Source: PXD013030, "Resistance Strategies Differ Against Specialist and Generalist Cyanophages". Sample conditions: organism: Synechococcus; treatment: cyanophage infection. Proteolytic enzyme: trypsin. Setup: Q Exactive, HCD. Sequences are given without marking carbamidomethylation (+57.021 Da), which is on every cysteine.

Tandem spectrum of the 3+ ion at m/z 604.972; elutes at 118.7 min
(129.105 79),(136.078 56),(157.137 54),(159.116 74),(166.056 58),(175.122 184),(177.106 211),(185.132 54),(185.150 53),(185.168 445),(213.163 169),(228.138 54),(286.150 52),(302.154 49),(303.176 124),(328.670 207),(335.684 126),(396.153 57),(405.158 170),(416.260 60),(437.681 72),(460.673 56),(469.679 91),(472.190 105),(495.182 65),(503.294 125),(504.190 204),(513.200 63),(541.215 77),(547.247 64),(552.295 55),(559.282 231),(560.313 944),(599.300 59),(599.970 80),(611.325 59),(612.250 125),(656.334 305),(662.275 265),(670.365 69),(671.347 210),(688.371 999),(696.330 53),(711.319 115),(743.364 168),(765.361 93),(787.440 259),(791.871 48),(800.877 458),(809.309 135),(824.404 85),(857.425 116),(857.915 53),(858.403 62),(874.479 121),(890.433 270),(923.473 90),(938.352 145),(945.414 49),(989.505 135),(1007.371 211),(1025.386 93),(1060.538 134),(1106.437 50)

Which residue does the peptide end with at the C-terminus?
R, arginine.

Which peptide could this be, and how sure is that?
* VIACATHAVFSPPASER: 99%

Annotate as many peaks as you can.
y2-H2O (286.150); y6++ (328.670); y5 (559.282); y11++ (599.300); y6 (656.334); y7 (743.364); y14++ (765.361); y15-H2O++ (791.871); y15++ (800.877); b8 (824.404); y16++ (857.425); y8 (890.433); b9 (923.473); y9 (989.505); y10 (1060.538)

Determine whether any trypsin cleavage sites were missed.
The peptide contains none.

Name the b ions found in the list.
b8 and b9.

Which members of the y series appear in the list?
y5, y6, y7, y8, y9, y10, y11, y14, y15 and y16.

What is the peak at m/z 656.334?
m/z 656.334 is assigned as y6, that is, the last 6 residues (PPASER), charge 1+.